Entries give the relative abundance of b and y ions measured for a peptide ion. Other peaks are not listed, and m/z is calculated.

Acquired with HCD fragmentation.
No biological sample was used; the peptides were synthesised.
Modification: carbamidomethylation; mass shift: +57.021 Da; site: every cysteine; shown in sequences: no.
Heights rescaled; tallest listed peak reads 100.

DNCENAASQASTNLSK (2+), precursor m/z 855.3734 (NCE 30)
147.113 10 y1
230.077 24 b2
234.145 40 y2
347.229 17 y3
390.108 34 b3
461.272 24 y4
519.150 13 b4
562.320 24 y5
596.302 1 y12(2+)
633.193 8 b5
649.352 52 y6
704.230 38 b6
720.389 54 y7
740.838 6 y14(2+)
775.268 10 b7
848.447 27 y8
862.300 3 b8
935.479 100 y9
990.358 1 b9
1006.516 87 y10
1061.395 4 b10
1077.553 40 y11
1191.596 37 y12
1320.639 12 y13

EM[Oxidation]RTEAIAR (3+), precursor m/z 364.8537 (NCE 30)
175.119 100 y1
246.156 98 y2
359.240 74 y3
408.738 11 y7(2+)
430.277 62 y4
559.320 9 y5

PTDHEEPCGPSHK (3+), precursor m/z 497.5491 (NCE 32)
147.113 17 y1
199.108 6 b2
226.100 15 b4(2+)
234.632 5 y4(2+)
263.143 6 y5(2+)
284.172 20 y2
290.622 49 b5(2+)
314.135 8 b3
343.158 5 y6(2+)
355.143 71 b6(2+)
371.204 8 y3
391.684 71 y7(2+)
403.669 35 b7(2+)
451.194 37 b4
468.257 27 y4
483.685 3 b8(2+)
512.195 5 b9(2+)
525.278 81 y5
580.236 47 b5
589.256 23 y10(2+)
646.770 10 y11(2+)
672.767 5 b12(2+)
685.309 50 y6
697.294 26 y12(2+)
709.279 82 b6
782.361 100 y7
806.332 5 b7
911.404 9 y8
966.362 3 b8
1023.384 6 b9
1040.447 10 y9
1207.468 2 b11

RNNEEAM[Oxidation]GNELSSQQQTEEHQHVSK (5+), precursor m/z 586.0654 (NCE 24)
147.113 4 y1
234.145 8 y2
257.622 9 b4(2+)
271.151 5 b2
322.143 24 b5(2+)
357.662 16 b6(2+)
385.194 23 b3
431.180 24 b7(2+)
450.885 6 y11(3+)
459.690 4 b8(2+)
493.571 8 y12(3+)
497.241 6 y8(2+)
514.237 46 b4
516.712 11 b9(2+)
522.582 16 y13(3+)
547.765 44 y9(2+)
551.592 9 y14(3+)
581.233 87 b10(2+)
589.287 8 y15(3+)
611.794 38 y10(2+)
637.775 12 b11(2+)
643.279 73 b5
675.823 66 y11(2+)
681.291 13 b12(2+)
714.317 54 b6
735.390 5 y6
738.334 21 y19(3+)
739.853 24 y12(2+)
762.013 17 y20(3+)
783.369 57 y13(2+)
826.885 100 y14(2+)
861.352 16 b7
883.427 21 y15(2+)
947.948 11 y16(2+)
1033.480 7 y18(2+)
1094.522 5 y9
1161.459 6 b10

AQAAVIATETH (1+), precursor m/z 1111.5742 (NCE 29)
156.077 30 y1
200.103 10 b2
257.124 33 y2
271.140 23 b3
342.177 46 b4
386.167 17 y3
441.246 67 b5
487.215 70 y4
554.330 47 b6
558.252 100 y5
625.367 25 b7
671.336 69 y6
726.414 18 b8
770.404 20 y7
841.441 14 y8
855.457 15 b9
912.479 15 y9
956.505 17 b10

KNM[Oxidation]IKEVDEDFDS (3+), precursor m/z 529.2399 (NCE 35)
106.050 100 y1
221.077 32 y2
316.183 2 b5(2+)
380.705 5 b6(2+)
390.181 6 b3
430.239 11 b7(2+)
487.752 20 b8(2+)
503.265 15 b4
552.274 9 b9(2+)
609.787 52 b10(2+)
631.360 4 b5
683.321 3 b11(2+)
740.835 7 b12(2+)
760.402 5 b6
859.471 4 b7
974.498 3 b8
1103.540 1 b9
1218.567 1 b10

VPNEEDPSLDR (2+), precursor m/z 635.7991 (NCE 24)
175.119 6 y1
197.128 8 b2
440.214 5 b4
537.739 4 y9(2+)
569.257 4 b5
586.265 100 y10(2+)
587.315 30 y5
684.284 14 b6
702.342 7 y6
831.384 9 y7
960.427 6 y8
1074.470 12 y9
1096.479 3 b10

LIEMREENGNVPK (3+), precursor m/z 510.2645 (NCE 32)
147.113 15 y1
227.175 13 b2
244.166 82 y2
343.234 3 y3
356.218 1 b3
457.277 1 y4
514.298 2 y5
521.767 1 y9(2+)
587.288 23 y10(2+)
593.780 1 b10(2+)
628.341 2 y6
651.809 100 y11(2+)
708.351 36 y12(2+)
757.384 1 y7
886.427 1 y8

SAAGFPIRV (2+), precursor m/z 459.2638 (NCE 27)
118.086 6 y1
159.076 54 b2
230.114 12 b3
242.666 10 y4(2+)
274.187 2 y2
287.135 10 b4
316.200 7 y5(2+)
380.229 2 y7(2+)
434.203 3 b5
484.324 100 y4
631.393 15 y5
688.414 64 y6
759.451 78 y7

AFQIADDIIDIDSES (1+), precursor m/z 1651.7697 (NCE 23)
347.171 3 b3
460.255 5 b4
531.293 10 b5
646.320 8 b6
761.346 27 b7
778.346 7 y7
874.430 100 b8
891.431 7 y8
987.515 83 b9
1006.458 3 y9
1102.542 74 b10
1121.484 6 y10
1192.522 11 y11
1215.626 95 b11
1330.652 23 b12
1417.685 10 b13
1433.664 7 y13
1546.727 20 b14

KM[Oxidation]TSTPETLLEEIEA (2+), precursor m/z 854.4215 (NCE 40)
219.098 22 y2
276.138 20 b2
332.182 9 y3
377.185 19 b3
396.184 10 b7(2+)
446.708 50 b8(2+)
464.217 13 b4
503.250 22 b9(2+)
559.792 6 b10(2+)
565.265 85 b5
791.360 49 b7
892.408 97 b8
1005.492 100 b9
1118.576 16 b10
1247.619 8 b11
1376.661 5 b12

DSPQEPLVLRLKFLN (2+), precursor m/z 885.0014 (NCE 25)
133.061 2 y1
203.066 1 b2
246.145 3 y2
300.119 1 b3
393.213 9 y3
428.178 11 b4
521.308 5 y4
557.220 31 b5
606.895 10 y10(2+)
634.392 3 y5
671.416 5 y11(2+)
688.898 7 b12(2+)
735.446 1 y12(2+)
762.433 32 b13(2+)
767.357 3 b7
783.972 100 y13(2+)
790.493 7 y6
818.975 53 b14(2+)
827.488 58 y14(2+)
866.425 8 b8
903.577 13 y7
979.509 3 b9
1002.646 5 y8
1115.730 2 y9
1135.611 2 b10
1212.783 42 y10
1248.695 3 b11
1341.825 4 y11
1376.790 4 b12

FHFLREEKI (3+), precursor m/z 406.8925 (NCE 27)
132.102 26 y1
260.197 7 y2
285.135 100 b2
351.198 4 b5(2+)
389.239 2 y3
394.237 7 y6(2+)
415.719 10 b6(2+)
432.203 11 b3
467.771 63 y7(2+)
536.301 76 y8(2+)
544.288 14 b8(2+)
545.287 6 b4
674.383 14 y5
787.467 12 y6
830.431 3 b6
934.536 14 y7
959.473 6 b7